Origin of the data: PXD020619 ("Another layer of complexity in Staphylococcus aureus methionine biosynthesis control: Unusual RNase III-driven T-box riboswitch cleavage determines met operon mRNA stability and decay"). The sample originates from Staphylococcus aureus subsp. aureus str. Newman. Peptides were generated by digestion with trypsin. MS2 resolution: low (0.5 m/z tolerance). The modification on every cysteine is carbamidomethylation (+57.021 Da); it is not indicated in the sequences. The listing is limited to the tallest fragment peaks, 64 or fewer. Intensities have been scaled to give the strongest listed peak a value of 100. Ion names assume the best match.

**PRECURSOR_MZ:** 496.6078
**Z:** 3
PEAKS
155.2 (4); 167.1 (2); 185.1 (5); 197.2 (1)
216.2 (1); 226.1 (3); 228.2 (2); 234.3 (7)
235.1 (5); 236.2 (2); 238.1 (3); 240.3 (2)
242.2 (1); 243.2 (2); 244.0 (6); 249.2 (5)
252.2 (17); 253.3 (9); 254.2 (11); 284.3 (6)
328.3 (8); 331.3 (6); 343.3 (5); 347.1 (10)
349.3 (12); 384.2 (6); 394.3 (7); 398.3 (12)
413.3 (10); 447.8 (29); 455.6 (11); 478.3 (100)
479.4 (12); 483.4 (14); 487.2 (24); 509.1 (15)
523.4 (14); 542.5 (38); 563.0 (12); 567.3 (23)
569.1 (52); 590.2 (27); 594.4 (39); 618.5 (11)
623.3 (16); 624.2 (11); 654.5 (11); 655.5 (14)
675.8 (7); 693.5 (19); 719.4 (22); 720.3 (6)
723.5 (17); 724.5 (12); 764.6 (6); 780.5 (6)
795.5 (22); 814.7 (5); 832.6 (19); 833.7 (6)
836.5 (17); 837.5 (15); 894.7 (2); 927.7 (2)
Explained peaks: 155.2 -> y1, 226.1 -> y2, 394.3 -> y4, 398.3 -> b8²⁺, 447.8 -> b9²⁺ or y14³⁺, 483.4 -> b10²⁺, 523.4 -> y5, 594.4 -> y6, 693.5 -> y7, 764.6 -> y8, 795.5 -> b8, 894.7 -> b9
Candidates:
1) FPHAASLAVAEAPAK(+8.01) (fairly confident, 95%)
Modified residues: a heavy SILAC label on K15
Molecular formula: C62[13C]6H106N16[15N]2O19
Error: -0.5 ppm
Cleavages seen: 7 of 14
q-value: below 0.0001
Protein's organism: Staphylococcus aureus
Precursor neutral mass: 1486.802 Da
Stretches of unproven order: F1-L7, A12-P13